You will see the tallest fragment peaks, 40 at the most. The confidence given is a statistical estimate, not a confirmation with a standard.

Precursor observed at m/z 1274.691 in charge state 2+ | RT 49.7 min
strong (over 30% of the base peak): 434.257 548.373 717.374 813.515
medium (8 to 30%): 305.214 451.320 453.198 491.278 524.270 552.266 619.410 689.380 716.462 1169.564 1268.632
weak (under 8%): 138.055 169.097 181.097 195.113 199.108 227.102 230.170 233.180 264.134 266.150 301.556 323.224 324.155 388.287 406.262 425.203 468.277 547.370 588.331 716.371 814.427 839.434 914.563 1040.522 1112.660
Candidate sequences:
1) (tmtpro)-EGPEPPEEVPAPTTPPAPK(tmtpro) 0.99
Chemical formula: C103[13C]14H184N22[15N]4O36; Share of listed intensity explained: 87%; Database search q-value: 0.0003; Stretches of unproven order: P6-E7, P10-A11, P12-T13
Peak identities:
451.320 → y1
548.373 → y2
619.410 → y3
716.462 → y4
813.515 → y5
914.563 → y6
1112.660 → y8
434.257 → b1
491.278 → b2
588.331 → b3
717.374 → b4
814.427 → b5
1040.522 → b7
1169.564 → b8
1268.632 → b9
406.262 → a1
689.380 → a4
169.097 → int PA
181.097 → int PT-H2O
195.113 → int PP
199.108 → int PT
227.102 → int PE
266.150 → int PAP
324.155 → int PEP
453.198 → int EPPE
552.266 → int PPEEV
305.214 → cleaved tag

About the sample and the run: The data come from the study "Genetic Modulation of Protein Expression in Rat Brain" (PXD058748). This sample is of Rattus norvegicus origin. Conditions of this sample: material: whole brain. The enzyme used for digestion was trypsin. MS instrument: Orbitrap Fusion | fragmentation: HCD.